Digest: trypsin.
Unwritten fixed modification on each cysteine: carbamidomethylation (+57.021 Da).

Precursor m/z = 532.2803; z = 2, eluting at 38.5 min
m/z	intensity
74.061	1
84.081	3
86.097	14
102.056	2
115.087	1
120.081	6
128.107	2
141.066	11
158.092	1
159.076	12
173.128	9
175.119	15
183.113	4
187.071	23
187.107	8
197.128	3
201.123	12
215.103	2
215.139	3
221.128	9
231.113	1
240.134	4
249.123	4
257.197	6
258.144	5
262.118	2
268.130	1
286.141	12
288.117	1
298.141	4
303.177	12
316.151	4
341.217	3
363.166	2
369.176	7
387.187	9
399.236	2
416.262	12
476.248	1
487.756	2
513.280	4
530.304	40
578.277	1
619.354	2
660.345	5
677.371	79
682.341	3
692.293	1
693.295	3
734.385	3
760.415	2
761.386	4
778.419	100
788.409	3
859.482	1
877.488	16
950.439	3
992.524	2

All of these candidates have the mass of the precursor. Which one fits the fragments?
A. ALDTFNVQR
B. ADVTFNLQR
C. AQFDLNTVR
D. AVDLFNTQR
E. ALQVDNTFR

Choice B (ADVTFNLQR). The matched b and y ions number 4 for A, 12 for B, 2 for C, 7 for D and 2 for E.

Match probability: 99%
Marked peaks: 74.061 is imm T; 86.097 is imm L/I; 120.081 is imm F; 158.092 is y1-NH3; 159.076 is a2; 173.128 is internal VT-CO; 175.119 is y1; 183.113 is internal VT-H2O; 187.071 is b2; 187.107 is internal DV-CO; 201.123 is internal VT; 215.103 is internal DV; 221.128 is internal TF-CO; 231.113 is internal TF-H2O; 249.123 is internal TF; 258.144 is a3; 262.118 is internal FN; 268.130 is b3-H2O; 286.141 is b3; 298.141 is internal DVT-H2O; 303.177 is y2; 316.151 is internal DVT; 363.166 is internal TFN; 369.176 is b4-H2O; 387.187 is b4; 399.236 is y3-NH3; 416.262 is y3; 476.248 is internal TFNL; 487.756 is y8-H2O++; 513.280 is y4-NH3; 530.304 is y4; 660.345 is y5-NH3; 677.371 is y5; 760.415 is y6-H2O; 761.386 is b7; 778.419 is y6; 859.482 is y7-H2O; 877.488 is y7; 992.524 is y8